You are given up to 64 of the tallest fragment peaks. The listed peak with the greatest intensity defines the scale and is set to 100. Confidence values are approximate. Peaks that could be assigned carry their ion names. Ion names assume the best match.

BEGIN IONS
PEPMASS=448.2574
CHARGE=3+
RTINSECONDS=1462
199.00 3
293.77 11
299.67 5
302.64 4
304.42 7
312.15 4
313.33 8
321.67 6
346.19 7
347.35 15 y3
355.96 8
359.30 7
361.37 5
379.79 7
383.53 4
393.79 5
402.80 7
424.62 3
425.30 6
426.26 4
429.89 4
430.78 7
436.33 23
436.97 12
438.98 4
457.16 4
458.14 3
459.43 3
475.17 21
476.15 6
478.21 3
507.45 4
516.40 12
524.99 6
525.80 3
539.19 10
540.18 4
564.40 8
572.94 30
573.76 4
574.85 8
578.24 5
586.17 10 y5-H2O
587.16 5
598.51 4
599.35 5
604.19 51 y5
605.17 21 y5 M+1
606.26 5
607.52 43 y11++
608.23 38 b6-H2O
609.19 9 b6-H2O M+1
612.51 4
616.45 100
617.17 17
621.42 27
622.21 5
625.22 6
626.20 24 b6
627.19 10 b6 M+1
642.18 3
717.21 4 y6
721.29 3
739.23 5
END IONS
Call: EQALAILQETVK
Certainty: 0.98
Modified residues: none; Molecular formula: C59H103N15O20; Calculated mass: 1341.7504 Da; Error: -0.0 ppm; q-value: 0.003; Source protein: Sperm flagellar 1 like (Spef1l, Q3V2J1); Protein's organism: Mus musculus

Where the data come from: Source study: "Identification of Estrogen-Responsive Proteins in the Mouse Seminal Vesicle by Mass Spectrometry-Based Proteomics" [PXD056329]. The sample was taken from Mus musculus. Sample conditions: strain: CD-1; material: seminal vesicle; health: orchidectomized; treatment: vehicle (corn oil); time: 5 days daily injection, 24 h after last dose. Enzymatic digestion was performed using trypsin. Run on LTQ Orbitrap Velos. Expect fragment mass errors of up to 0.5 m/z.